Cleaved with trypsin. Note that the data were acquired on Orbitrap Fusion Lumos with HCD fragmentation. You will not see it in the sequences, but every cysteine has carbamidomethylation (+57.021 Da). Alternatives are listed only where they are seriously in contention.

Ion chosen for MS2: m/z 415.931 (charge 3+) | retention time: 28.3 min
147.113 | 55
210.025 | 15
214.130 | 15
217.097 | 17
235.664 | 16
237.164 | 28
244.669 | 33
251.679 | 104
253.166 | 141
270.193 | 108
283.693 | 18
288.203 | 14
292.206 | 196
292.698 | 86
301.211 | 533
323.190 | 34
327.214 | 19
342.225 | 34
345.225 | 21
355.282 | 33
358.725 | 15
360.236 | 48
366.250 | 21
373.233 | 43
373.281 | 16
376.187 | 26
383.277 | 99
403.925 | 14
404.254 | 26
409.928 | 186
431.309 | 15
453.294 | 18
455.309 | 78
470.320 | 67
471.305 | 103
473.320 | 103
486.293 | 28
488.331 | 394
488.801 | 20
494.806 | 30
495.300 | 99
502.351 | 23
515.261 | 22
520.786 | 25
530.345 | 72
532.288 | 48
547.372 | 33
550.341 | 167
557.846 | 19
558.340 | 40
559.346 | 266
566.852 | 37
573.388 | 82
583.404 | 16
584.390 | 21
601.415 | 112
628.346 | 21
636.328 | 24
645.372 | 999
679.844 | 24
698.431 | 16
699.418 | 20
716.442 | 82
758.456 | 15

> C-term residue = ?
K, that is, lysine.

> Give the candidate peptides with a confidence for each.
IRIFDLGRKK
Confidence: near certain

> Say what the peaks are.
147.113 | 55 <y1>
210.025 | 15 <?>
214.130 | 15 <int GR>
217.097 | 17 <?>
235.664 | 16 <?>
237.164 | 28 <?>
244.669 | 33 <y4++>
251.679 | 104 <?>
253.166 | 141 <b2-NH3>
270.193 | 108 <b2>
283.693 | 18 <?>
288.203 | 14 <?>
292.206 | 196 <?>
292.698 | 86 <y5-NH3++>
301.211 | 533 <y5++>
323.190 | 34 <b5++>
327.214 | 19 <int LGR>
342.225 | 34 <int GRK>
345.225 | 21 <?>
355.282 | 33 <a3>
358.725 | 15 <y6++>
360.236 | 48 <?>
366.250 | 21 <b3-NH3>
373.233 | 43 <?>
373.281 | 16 <?>
376.187 | 26 <int IFD>
383.277 | 99 <b3>
403.925 | 14 <?>
404.254 | 26 <?>
409.928 | 186 <precursor-H2O+++>
431.309 | 15 <y3>
453.294 | 18 <?>
455.309 | 78 <int LGRK>
470.320 | 67 <y4-H2O>
471.305 | 103 <y4-NH3>
473.320 | 103 <?>
486.293 | 28 <b8++>
488.331 | 394 <y4>
488.801 | 20 <y8++>
494.806 | 30 <?>
495.300 | 99 <?>
502.351 | 23 <a4>
515.261 | 22 <?>
520.786 | 25 <?>
530.345 | 72 <b4>
532.288 | 48 <int RIFD>
547.372 | 33 <?>
550.341 | 167 <b9++>
557.846 | 19 <y9-H2O++>
558.340 | 40 <y9-NH3++>
559.346 | 266 <?>
566.852 | 37 <y9++>
573.388 | 82 <?>
583.404 | 16 <?>
584.390 | 21 <y5-NH3>
601.415 | 112 <y5>
628.346 | 21 <b5-NH3>
636.328 | 24 <?>
645.372 | 999 <b5>
679.844 | 24 <?>
698.431 | 16 <y6-H2O>
699.418 | 20 <y6-NH3>
716.442 | 82 <y6>
758.456 | 15 <b6>

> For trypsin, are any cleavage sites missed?
3, namely after R2, R8 and K9.

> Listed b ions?
b2, b3, b4, b5, b6, b8 and b9.

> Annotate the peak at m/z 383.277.
m/z: 383.277 | Ion: b3 | Description: the first 3 residues (IRI), charge 1+

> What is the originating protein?
Ribosomal protein uL16-like (RPL10L, Q96L21, Homo sapiens), residues 31 to 40 (other genes whose proteins hold it: 5).